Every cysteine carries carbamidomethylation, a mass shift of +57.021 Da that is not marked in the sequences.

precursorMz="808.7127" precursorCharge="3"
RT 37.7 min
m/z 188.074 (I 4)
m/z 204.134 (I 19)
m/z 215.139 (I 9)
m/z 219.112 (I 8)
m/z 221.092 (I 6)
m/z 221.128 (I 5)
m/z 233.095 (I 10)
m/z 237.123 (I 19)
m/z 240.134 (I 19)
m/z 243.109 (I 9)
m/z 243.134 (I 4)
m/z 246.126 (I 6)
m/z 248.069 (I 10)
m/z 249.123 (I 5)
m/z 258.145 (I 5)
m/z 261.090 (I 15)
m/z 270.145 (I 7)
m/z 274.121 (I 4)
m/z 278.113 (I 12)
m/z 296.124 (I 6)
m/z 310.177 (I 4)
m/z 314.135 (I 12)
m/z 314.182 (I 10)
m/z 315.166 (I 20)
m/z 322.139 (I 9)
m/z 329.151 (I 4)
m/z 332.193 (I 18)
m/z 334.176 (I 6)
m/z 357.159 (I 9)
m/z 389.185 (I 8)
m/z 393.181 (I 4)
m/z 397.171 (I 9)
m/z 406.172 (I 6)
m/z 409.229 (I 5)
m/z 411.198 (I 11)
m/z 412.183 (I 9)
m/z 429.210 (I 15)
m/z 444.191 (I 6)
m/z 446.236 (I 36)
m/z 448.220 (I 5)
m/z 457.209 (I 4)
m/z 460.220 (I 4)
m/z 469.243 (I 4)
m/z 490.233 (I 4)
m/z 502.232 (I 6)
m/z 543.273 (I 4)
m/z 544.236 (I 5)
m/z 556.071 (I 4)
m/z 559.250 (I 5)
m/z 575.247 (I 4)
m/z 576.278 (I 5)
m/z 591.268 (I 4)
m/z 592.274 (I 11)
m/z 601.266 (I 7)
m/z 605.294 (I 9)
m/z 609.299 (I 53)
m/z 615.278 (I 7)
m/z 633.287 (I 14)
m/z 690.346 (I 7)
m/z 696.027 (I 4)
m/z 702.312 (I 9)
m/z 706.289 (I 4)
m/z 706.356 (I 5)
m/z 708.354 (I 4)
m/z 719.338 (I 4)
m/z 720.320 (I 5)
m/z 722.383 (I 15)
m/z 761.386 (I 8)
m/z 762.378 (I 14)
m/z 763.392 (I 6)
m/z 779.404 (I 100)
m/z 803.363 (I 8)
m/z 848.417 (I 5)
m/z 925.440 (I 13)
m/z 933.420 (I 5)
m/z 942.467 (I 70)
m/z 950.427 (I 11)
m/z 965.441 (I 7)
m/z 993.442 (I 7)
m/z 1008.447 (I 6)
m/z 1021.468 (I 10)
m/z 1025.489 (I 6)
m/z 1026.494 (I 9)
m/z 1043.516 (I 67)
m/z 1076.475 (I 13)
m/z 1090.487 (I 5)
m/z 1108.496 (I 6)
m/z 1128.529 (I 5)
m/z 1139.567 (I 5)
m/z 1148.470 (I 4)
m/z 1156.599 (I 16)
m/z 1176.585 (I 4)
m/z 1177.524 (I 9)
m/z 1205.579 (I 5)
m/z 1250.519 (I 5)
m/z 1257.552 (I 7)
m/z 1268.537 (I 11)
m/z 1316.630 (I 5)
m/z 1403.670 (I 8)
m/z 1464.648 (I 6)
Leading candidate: MEKPN(+0.98)TTFASCLTYGLYNQGK
ID confidence: high, 95%
PTMs: deamidation on N5 | Elemental formula: C106H162N26O35S2 | Precursor error: +1.0 ppm | Bonds covered: 17 of 20 | Source protein: LVIVD repeat protein (Fjoh_2960, A5FFN4) | Organism: Flavobacterium johnsoniae | Precursor neutral mass: 2423.116 Da
Assigned peaks:
* 779.404 = y7
* 942.467 = y8
* 1043.516 = y9
* 609.299 = y5
* 446.236 = y4
* 315.166 = y3-NH3
* 204.134 = y2
* 240.134 = internal EK-H2O
* 332.193 = y3
* 1156.599 = y10
* 261.090 = b2
* 429.210 = y4-NH3
* 722.383 = y6
* 762.378 = y7-NH3
* 633.287 = internal PN(+0.98)TTFA
* 925.440 = y8-NH3
* 278.113 = internal YN
* 314.135 = internal PN(+0.98)T
* 592.274 = y5-NH3
* 950.427 = b8
* 1268.537 = b11
* 1021.468 = b9
* 233.095 = a2
* 248.069 = internal SC
* 314.182 = y3-H2O
* 702.312 = b6
* 243.109 = internal NQ
* 215.139 = internal LT
* 322.139 = internal TYG
* 1026.494 = y9-NH3
* 389.185 = b3
* 219.112 = internal FA
* 803.363 = b7
* 1403.670 = y12
* 601.266 = b5
* 221.092 = internal YG
* 296.124 = internal PN(+0.98)T-H2O
* 334.176 = internal YGL
* 1108.496 = b10
* 246.126 = internal CL-CO
* 1464.648 = b13-H2O
* 502.232 = b9-H2O^2+
* 406.172 = internal YNQ
* 221.128 = internal TF-CO
* 1090.487 = b10-H2O
* 1316.630 = y11
* 249.123 = internal TF
* 1139.567 = y10-NH3
* 258.145 = internal EK
* 448.220 = internal GLYN
* 1250.519 = b11-H2O
* 393.181 = b7-H2O^2+
* 274.121 = internal CL

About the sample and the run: The sample was sourced from Flavobacterium johnsoniae UW101. Sample conditions: strain: UW101; extract: SDS-PAGE gel bands, trypsin digest. Proteolysis was carried out with trypsin. Measurements were performed with Orbitrap Fusion Lumos as the instrument.